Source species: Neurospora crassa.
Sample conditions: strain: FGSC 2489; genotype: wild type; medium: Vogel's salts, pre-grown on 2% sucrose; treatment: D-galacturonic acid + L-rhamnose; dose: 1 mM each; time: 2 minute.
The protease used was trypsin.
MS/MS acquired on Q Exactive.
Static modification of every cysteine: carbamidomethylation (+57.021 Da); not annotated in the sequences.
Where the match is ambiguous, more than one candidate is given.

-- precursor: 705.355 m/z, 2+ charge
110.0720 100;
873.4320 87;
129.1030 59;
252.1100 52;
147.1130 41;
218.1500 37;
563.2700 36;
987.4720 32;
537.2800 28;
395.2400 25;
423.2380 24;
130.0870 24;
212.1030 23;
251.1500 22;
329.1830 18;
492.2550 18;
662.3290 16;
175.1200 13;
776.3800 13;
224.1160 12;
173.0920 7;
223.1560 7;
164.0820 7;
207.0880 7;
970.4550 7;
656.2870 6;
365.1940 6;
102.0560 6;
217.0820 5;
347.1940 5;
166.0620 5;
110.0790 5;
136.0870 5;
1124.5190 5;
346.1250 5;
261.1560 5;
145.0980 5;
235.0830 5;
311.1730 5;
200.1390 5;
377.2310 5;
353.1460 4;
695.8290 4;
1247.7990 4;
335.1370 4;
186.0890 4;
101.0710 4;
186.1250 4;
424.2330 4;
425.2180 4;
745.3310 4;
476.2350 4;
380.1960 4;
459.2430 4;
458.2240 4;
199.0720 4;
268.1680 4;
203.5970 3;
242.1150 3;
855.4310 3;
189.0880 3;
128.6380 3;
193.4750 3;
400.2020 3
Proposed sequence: ATLHNPNVSEEAK (near certain, 99%)
Formula: C59H96N18O22
Cleavages seen: 11 of 12
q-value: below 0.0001
Taxon: Neurospora crassa
Neutral mass: 1408.695 Da
Order not shown by the fragments: A1-T2
Fragment assignments: 102.0560 [immonium E], 110.0720 [immonium H], 129.1030 [y1-H2O], 130.0870 [y1-NH3], 145.0980 [a2], 147.1130 [y1], 173.0920 [b2], 189.0880 [int SE-CO], 199.0720 [int SE-H2O], 200.1390 [y2-H2O], 212.1030 [int NP], 217.0820 [int SE], 218.1500 [y2], 223.1560 [int LH-CO], 224.1160 [int HN-CO], 251.1500 [int LH], 252.1100 [int HN], 268.1680 [b3-H2O], 311.1730 [int PNV], 329.1830 [y3-H2O], 346.1250 [int SEE], 347.1940 [y3], 365.1940 [int LHN], 395.2400 [a4], 423.2380 [b4], 424.2330 [b8^2], 425.2180 [int NPNV], 458.2240 [y4-H2O], 476.2350 [y4], 537.2800 [b5], 563.2700 [y5], 656.2870 [int PNVSEE], 662.3290 [y6], 776.3800 [y7], 855.4310 [y8-H2O], 873.4320 [y8], 970.4550 [y9-NH3], 987.4720 [y9], 1124.5190 [y10]